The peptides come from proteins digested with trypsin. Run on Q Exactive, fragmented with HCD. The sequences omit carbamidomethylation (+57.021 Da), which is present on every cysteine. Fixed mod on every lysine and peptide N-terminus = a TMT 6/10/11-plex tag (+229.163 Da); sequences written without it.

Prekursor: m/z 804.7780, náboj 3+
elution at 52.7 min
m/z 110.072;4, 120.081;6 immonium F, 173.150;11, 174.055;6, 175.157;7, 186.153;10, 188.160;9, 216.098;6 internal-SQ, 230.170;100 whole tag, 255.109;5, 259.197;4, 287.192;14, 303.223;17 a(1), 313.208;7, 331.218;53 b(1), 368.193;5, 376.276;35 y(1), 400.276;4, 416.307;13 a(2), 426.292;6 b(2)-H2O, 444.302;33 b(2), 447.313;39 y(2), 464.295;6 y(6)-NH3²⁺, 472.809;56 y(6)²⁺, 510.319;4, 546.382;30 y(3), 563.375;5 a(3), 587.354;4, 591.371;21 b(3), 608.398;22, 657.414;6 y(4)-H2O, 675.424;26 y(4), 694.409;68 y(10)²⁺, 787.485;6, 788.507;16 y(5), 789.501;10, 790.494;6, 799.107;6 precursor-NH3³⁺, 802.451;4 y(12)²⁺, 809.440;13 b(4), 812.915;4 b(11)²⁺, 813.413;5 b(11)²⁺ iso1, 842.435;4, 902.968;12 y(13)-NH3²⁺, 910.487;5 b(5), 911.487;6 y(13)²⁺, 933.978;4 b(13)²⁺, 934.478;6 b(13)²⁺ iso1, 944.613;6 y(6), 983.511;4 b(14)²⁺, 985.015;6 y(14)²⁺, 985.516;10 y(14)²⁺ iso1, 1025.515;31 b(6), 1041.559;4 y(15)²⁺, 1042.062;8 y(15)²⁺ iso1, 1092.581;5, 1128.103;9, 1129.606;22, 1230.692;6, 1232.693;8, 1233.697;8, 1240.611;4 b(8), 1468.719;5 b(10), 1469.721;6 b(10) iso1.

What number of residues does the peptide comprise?
Length: 16 residues.

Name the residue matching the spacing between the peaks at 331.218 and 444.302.
The residue matching the gap of 113.084 is leucine or isoleucine (L/I), residue mass 113.084.

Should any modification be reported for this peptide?
Yes, list dioxidation on W4.

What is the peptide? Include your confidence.
TIFW[+31.9898]TDSQLDRIEVAK
Certainty: 90%

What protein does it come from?
Nidogen-1 (Nid1, P10493), residues 1032 to 1047.

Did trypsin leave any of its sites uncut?
The peptide has 1, after R11.

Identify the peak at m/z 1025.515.
m/z 1025.515 represents b(6), namely the first 6 residues (TIFWTD), charge 1+.